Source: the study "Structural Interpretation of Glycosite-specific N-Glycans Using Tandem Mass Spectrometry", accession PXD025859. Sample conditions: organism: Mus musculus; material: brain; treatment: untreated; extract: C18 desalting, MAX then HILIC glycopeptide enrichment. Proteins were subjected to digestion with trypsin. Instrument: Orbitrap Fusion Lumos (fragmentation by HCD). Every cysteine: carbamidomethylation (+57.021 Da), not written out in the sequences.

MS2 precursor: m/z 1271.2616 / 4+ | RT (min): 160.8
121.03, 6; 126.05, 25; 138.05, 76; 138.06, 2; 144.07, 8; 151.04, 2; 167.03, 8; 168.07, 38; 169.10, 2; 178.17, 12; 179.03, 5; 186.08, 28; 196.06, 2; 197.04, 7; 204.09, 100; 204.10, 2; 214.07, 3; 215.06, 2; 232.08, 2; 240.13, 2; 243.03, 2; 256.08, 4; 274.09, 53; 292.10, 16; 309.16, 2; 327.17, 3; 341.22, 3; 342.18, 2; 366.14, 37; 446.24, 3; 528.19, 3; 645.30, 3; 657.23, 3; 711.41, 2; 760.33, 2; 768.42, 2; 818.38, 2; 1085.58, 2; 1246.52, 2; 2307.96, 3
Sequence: no reliable match
Neutral mass: 5081.017 Da